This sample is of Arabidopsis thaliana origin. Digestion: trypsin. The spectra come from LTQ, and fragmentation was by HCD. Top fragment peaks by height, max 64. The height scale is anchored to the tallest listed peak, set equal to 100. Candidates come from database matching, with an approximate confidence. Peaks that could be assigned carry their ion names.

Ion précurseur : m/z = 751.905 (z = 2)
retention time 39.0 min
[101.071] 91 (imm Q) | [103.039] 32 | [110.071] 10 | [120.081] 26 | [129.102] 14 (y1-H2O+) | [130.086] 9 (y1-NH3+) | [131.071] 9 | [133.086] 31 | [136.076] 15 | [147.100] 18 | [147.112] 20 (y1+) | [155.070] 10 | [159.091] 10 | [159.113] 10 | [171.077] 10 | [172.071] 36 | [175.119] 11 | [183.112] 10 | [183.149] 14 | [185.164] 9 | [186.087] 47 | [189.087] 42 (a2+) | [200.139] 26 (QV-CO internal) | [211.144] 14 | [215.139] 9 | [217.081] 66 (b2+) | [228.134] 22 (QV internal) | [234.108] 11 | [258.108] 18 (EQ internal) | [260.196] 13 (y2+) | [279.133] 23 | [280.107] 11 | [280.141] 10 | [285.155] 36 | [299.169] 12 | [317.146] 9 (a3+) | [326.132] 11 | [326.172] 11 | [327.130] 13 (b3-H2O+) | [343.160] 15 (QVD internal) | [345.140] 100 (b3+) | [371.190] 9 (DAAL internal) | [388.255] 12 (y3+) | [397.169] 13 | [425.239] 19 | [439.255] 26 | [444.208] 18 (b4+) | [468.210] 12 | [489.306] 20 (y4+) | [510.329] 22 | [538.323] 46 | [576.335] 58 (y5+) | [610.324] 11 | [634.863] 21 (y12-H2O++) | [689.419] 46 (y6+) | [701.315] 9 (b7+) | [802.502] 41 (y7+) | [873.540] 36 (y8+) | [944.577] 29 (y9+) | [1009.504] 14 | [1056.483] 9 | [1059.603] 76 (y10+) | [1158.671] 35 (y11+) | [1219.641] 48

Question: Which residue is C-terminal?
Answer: K, that is, lysine.

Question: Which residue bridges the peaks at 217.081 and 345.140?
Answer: Gap: 128.059 | Match: glutamine (Q) | Residue mass: 128.059

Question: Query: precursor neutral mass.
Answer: Take the m/z, subtract 1.00728, multiply what remains by 2, and you get 1501.795 Da.

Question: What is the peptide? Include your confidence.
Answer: SEQVDAALLSTQLK (99%)

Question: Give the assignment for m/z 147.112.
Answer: m/z 147.112 is due to y1+, that is, the last residue (K), charge 1+.

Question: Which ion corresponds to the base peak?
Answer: That's b3+ at m/z 345.140, in other words the first 3 residues (SEQ), charge 1+.

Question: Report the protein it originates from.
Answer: Vesicle-fusing ATPase (NSF, Q9M0Y8), residues 116 to 129; number of other genes with the same peptide: 2.

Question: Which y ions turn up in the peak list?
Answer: y1, y2, y3, y4, y5, y6, y7, y8, y9, y10 and y11.